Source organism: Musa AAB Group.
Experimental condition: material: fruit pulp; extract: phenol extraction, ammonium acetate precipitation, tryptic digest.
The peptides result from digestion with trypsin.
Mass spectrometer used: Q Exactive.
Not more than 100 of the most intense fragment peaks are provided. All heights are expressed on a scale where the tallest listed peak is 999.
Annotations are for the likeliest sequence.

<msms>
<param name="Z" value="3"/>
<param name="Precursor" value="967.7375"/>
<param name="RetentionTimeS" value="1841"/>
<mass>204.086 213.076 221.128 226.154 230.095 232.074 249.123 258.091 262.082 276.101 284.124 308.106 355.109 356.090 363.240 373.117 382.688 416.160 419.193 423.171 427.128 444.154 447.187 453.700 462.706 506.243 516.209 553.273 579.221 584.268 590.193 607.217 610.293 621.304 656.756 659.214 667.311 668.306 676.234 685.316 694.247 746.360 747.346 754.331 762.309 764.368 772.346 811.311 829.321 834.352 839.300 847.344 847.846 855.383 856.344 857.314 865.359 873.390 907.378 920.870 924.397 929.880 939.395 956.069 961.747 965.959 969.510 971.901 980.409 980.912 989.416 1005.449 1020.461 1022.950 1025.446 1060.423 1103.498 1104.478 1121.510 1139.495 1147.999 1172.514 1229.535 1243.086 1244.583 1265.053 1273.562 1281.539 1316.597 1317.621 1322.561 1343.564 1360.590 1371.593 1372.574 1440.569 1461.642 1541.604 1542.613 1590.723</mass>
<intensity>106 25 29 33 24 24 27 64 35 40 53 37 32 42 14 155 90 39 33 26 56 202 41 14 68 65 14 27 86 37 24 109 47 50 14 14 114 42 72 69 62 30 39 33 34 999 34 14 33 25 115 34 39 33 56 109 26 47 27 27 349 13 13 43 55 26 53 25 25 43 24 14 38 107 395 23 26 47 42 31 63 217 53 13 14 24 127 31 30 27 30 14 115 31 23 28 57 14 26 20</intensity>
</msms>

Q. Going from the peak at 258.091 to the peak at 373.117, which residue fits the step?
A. The distance between the peaks is 115.026, which fits the residue mass of aspartate (D), 115.027.

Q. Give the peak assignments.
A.
553.273: y4
610.293: y5 +G
667.311: y6 +G
764.368: y7 +P
382.688: y7 2+
924.397: y8 +C[Carbamidomethyl]
462.706: y8 2+
1025.446: y9 +T
1172.514: y10 +F
1273.562: y11 +T
1360.590: y12 +S
1461.642: y13 +T
1022.950: y18 2+
1104.478: y19 2+ +Y
1147.999: y20 2+ +S
1229.535: y21 2+ +Y
1265.053: y22 2+ +A
1322.561: y23 2+ +D
258.091: b2 +C[Carbamidomethyl]P
373.117: b3 +D
444.154: b4 +A
607.217: b5 +Y
694.247: b6 +S
857.314: b7 +Y
656.756: b11 2+
1440.569: b12 +Q
1541.604: b13 +T
865.359: b15 2+ +ST
989.416: b17 2+ +FT
746.360: y7-H2O
747.346: y7-NH3
907.378: y8-NH3
453.700: y8-H2O 2+
1343.564: y12-NH3
1139.495: y20-NH3 2+
355.109: b3-H2O
676.234: b6-H2O
839.300: b7-H2O
762.309: b13-H2O 2+
856.344: b15-H2O 2+
929.880: b16-H2O 2+
980.409: b17-H2O 2+
1060.423: b18-H2O 2+
230.095: a2
416.160: a4
579.221: a5
829.321: a7
961.747: prec-H2O 3+
221.128: internal TF-CO
226.154: internal PK
249.123: internal TF
284.124: internal PDA
447.187: internal PDAY
584.268: internal PKDDQ
685.316: internal PKDDQT
980.912: b17-H2O 2+ isotope
1542.613: b13 isotope

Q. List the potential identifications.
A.
1. C[Carbamidomethyl]PDAYSYPKDDQTSTFTC[Carbamidomethyl]PGGTNYR - 99%

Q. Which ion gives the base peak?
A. For m/z 764.368, the assignment is y7: the last 7 residues (PGGTNYR), charge 1+.

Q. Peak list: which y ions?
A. y4, y5, y6, y7, y8, y9, y10, y11, y12, y13, y18, y19, y20, y21, y22 and y23.

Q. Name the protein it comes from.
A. (wild Malaysian banana) hypothetical protein (GSMUA_179380.1, A0A804JN51, Musa acuminata), residues 197 to 221; the same sequence is also encoded elsewhere (other genes: 5).

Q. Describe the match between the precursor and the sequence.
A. Calculation gives m/z 967.7412, hence an error of -3.8 ppm.